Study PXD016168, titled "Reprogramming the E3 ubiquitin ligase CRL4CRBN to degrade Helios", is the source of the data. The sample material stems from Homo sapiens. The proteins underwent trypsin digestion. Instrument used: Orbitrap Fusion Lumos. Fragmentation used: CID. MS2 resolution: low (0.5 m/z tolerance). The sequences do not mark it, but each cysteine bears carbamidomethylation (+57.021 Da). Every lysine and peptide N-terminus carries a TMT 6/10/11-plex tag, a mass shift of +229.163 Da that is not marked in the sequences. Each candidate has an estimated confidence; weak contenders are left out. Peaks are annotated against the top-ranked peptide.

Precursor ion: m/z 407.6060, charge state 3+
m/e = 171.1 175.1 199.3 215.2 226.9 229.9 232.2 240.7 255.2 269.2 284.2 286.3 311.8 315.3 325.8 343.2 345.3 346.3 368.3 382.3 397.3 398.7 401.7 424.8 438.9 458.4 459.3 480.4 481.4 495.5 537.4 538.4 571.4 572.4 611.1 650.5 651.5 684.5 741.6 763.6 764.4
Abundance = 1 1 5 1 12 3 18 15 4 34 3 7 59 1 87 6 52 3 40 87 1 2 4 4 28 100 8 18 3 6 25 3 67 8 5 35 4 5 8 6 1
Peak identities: y2 +GR = 232.2; y3 +L = 345.3; y4 +L = 458.4; y4^2 = 229.9; y5 +I = 571.4; y5^2 = 286.3; y6 +L = 684.5; y7 +G = 741.6; b1 +I = 343.2; b2 +H = 480.4; b2^2 = 240.7; b3 +G = 537.4; b3^2 = 269.2; b4 +L = 650.5; b4^2 = 325.8; b5 +I = 763.6; b5^2 = 382.3; b6^2 +L = 438.9; b7^2 +L = 495.5; y4+i = 459.3; b2+i = 481.4; b3+i = 538.4; y5+i = 572.4; b4+i = 651.5; b5+i = 764.4
Peptide: IHGLILLGR
P(correct): 99%
Modified residues: only the fixed ones
Formula: C54[13C]4H102N15[15N]O12
Theoretical neutral mass: 1219.7968 Da
Mass error: -0.5 ppm
Explained intensity: 81%
Taxon: Homo sapiens
Neutral mass: 1219.796 Da
Order not fixed by the main ion series: G8-R9